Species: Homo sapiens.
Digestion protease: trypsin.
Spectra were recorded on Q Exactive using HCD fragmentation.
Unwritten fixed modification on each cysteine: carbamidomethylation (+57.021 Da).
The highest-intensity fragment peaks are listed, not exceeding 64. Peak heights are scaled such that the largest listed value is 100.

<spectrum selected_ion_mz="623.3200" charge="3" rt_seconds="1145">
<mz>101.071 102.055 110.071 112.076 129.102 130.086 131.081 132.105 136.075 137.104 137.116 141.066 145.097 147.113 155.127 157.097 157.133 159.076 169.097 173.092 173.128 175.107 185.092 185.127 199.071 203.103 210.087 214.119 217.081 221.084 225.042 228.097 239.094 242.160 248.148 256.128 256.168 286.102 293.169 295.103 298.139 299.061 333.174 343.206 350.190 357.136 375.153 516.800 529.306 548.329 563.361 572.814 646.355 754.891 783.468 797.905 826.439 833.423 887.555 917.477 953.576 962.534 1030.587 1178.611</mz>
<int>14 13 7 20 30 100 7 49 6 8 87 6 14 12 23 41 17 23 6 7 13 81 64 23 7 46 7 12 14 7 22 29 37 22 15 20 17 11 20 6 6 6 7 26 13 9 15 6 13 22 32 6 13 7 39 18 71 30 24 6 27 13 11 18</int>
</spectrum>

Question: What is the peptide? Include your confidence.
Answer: TTASSELSEK[Label:13C(6)15N(2)]PAESVTSK[Label:13C(6)15N(2)] (confidence 0.99)

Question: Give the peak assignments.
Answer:
155.127  y1 +K[Label:13C(6)15N(2)]
242.160  y2 +S
343.206  y3 +T
529.306  y5 +SV
826.439  y8 +PAE
962.534  y9 +K[Label:13C(6)15N(2)]
1178.611  y11 +SE
646.355  y12^2 +L
797.905  y15^2 +SSE
833.423  y16^2 +A
203.103  b2 +TT
137.116  y1-H2O
185.092  b2-H2O
256.128  b3-H2O
175.107  a2
298.139  internal PAE
375.153  internal ASSE
102.055  Imm-E

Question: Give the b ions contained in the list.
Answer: b2.

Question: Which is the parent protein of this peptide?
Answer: Centromere protein U (CENPU, Q71F23), residues 167 to 184.